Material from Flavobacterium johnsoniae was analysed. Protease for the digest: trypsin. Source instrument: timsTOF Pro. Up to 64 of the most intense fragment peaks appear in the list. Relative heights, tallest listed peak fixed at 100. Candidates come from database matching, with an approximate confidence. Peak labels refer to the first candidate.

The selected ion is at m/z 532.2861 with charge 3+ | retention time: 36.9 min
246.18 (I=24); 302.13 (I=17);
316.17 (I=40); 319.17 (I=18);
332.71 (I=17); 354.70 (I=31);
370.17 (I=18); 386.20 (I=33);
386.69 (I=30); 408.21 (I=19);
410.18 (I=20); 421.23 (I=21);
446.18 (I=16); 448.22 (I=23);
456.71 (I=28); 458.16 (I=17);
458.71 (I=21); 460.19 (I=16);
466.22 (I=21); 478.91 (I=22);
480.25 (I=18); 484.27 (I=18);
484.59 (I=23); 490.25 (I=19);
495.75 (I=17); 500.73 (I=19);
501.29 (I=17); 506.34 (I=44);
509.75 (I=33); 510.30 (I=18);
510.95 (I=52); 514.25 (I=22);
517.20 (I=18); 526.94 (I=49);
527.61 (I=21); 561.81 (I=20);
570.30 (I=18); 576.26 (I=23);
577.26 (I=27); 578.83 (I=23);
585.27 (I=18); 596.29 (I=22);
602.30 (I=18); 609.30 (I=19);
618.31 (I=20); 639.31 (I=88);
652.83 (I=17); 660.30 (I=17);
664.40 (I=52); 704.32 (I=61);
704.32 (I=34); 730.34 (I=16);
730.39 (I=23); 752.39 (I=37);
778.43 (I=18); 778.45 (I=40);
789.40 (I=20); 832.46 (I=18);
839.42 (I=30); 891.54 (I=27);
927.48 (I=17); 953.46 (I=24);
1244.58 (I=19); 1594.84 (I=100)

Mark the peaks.
y2 +VK = 246.18 | y4 +LF = 506.34 | y6 +SA = 664.40 | y6(2+) = 332.71 | y7 +N = 778.45 | y8 +I = 891.54 | y9(2+) +Q = 510.30 | y10(2+) +H = 578.83 | b4 = 576.26 | b5 +Q = 704.32 | b7(2+) +IN = 466.22 | b8(2+) +S = 509.75 | y9-18(2+) = 501.29 | y10-17(2+) = 570.30 | b8-18(2+) = 500.73 | precursor = 1594.84

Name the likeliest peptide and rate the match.
* M(ox)KYHQINSALFVK: 0.99

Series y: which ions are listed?
y2, y4, y6, y7, y8, y9 and y10.

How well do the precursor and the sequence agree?
By calculation the m/z is 532.2852, which means an error of +1.7 ppm.